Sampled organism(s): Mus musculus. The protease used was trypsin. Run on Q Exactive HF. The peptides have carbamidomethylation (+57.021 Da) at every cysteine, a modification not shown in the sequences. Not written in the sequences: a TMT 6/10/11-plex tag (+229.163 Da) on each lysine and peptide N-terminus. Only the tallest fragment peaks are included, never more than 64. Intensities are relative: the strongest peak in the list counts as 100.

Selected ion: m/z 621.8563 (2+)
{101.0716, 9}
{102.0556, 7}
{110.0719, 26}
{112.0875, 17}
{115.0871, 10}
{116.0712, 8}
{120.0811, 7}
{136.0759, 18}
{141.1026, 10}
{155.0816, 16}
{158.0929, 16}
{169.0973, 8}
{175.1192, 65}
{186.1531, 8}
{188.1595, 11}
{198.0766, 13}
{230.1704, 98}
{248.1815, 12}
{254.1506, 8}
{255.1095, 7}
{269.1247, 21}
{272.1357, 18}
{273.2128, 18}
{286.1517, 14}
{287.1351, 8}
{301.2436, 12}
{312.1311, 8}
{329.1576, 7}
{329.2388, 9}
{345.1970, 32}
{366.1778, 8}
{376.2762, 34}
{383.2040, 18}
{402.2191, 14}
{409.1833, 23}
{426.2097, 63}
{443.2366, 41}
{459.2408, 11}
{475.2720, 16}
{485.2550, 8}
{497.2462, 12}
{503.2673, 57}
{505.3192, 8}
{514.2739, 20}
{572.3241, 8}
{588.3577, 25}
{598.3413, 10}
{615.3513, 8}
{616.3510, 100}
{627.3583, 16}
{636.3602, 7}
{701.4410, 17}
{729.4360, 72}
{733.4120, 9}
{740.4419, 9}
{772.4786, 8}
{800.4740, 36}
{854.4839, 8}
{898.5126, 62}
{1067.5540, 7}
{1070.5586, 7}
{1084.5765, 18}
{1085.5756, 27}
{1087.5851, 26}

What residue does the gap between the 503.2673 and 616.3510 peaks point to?
The interval measures 113.0837 and matches leucine or isoleucine (L/I), residue mass 113.0841.

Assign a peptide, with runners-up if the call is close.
{"DGTLLAPGNR": 0.99}

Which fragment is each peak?
* 112.09 = imm R-NH3
* 141.10 = int AP-CO
* 155.08 = int PG
* 158.09 = y1-NH3
* 169.10 = int AP
* 175.12 = y1
* 230.17 = whole tag
* 269.12 = int PGN
* 272.14 = y2-NH3
* 329.16 = y3-NH3
* 345.20 = b1
* 402.22 = b2
* 426.21 = y4-NH3
* 443.24 = y4
* 475.27 = a3
* 485.26 = b3-H2O
* 497.25 = y5-NH3
* 503.27 = b3
* 514.27 = y5
* 588.36 = a4
* 598.34 = b4-H2O
* 616.35 = b4
* 627.36 = y6
* 701.44 = a5
* 729.44 = b5
* 740.44 = y7
* 772.48 = a6
* 800.47 = b6
* 898.51 = y9

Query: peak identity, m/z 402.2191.
The m/z 402.2191 peak is b2, meaning the first 2 residues (DG), charge 1+.